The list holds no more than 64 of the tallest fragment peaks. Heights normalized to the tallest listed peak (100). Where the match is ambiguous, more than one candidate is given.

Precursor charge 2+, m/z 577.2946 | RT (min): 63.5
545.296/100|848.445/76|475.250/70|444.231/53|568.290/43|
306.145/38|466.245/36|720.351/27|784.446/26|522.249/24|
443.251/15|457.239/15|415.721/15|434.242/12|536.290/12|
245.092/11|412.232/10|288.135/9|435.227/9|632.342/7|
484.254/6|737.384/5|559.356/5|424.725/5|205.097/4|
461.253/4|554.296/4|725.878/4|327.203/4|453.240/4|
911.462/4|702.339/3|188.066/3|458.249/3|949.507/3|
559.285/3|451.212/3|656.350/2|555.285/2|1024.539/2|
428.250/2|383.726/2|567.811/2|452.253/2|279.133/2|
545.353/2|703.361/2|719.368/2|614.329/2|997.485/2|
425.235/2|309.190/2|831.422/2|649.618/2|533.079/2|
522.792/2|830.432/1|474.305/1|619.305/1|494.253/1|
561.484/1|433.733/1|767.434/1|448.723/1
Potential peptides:
#1 RM[Oxidation]FAPTKTW (firm, 99%)
Chemical formula: C53H80N14O13S; Precursor error: -0.3 ppm; Share of listed intensity explained: 72%; Bonds covered: 7 of 8; From protein: Large ribosomal subunit protein uL4 (RPL4, P36578); Location: 100-108; Precursor neutral mass: 1152.575 Da
Assignments: 205.097 (y1), 288.135 (y2-H2O), 306.145 (y2), 309.190 (internal PTK-H2O), 327.203 (internal PTK), 415.721 (b7-H2O^2), 424.725 (b7^2), 428.250 (internal PTKT), 434.242 (y3), 451.212 (b3), 458.249 (b4-CH4SO), 466.245 (b8-H2O^2), 475.250 (b8^2), 494.253 (a4), 522.249 (b4), 545.296 (p-CH4SO^2), 568.290 (p-H2O^2), 614.329 (y5-H2O), 619.305 (b5), 632.342 (y5), 656.350 (b6-CH4SO), 702.339 (b6-H2O), 720.351 (b6), 784.446 (b7-CH4SO), 830.432 (b7-H2O), 831.422 (b7-NH3), 848.445 (b7), 997.485 (y8)

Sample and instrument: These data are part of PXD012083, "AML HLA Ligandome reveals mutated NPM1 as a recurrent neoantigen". Material from Homo sapiens was analysed. Sample conditions: material: peripheral blood mononuclear cells; clinical group: acute myeloid leukemia; extract: HLA-bound peptides (immunoprecipitation). There was no protease digestion in this experiment. Fragmentation method: CID.